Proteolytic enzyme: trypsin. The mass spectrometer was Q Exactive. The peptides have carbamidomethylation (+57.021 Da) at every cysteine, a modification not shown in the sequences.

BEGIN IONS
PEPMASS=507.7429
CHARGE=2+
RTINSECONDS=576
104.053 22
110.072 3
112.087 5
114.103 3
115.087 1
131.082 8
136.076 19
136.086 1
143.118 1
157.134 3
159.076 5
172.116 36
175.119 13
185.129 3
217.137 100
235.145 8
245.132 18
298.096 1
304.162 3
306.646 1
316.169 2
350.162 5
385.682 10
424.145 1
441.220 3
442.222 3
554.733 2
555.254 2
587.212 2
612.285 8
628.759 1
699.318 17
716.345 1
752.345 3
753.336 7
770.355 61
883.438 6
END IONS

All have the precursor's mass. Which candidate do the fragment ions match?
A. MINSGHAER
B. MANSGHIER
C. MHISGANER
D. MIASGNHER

It is D, MIASGNHER. b and y ions matched in the spectrum: 7 for A, 4 for B, 4 for C and 13 for D.

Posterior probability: 99%
Fragment matches:
104.053: Imm-M
110.072: Imm-H
112.087: Imm-R-17
131.082: internal AS-28
157.134: internal IA-28
159.076: internal AS
175.119: y1
185.129: internal IA
217.137: a2
245.132: b2
304.162: y2
306.646: y5^2+
316.169: b3
350.162: y6^2+
385.682: y7^2+
441.220: y3
442.222: y8^2+
612.285: y5
699.318: y6
752.345: y7-18
770.355: y7
883.438: y8